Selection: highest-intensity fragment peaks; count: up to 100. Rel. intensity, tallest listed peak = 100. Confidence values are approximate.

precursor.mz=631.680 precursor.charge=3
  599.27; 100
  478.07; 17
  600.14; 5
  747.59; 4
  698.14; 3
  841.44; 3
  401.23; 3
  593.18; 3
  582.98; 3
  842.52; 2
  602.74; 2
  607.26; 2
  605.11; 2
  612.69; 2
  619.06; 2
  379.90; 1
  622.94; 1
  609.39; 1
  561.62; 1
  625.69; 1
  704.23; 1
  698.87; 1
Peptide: [TMT6plex]-NSELVS[Phospho]PVK[TMT6plex]PER (prob. 0.80) or [TMT6plex]-NS[Phospho]ELVSPVK[TMT6plex]PER (prob. 0.10)
Positional isomers that this scan does not fully resolve.
Peak identities, taking the likeliest candidate: 401.23 -> y3+, 478.07 -> y6++, 841.44 -> b6-H3PO4+, 698.14 -> b9-H3PO4++, 599.27 -> parent-H3PO4+++

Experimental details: Sample source (organism): Mus musculus. Conditions of this sample: material: striatum; treatment: L-DOPA; extract: phosphopeptide enrichment (Fe-NTA). Enzyme used for proteolysis: trypsin. Spectra from Orbitrap Fusion, fragmentation method CID. Fragment masses are of low resolution, good to about 0.5 m/z.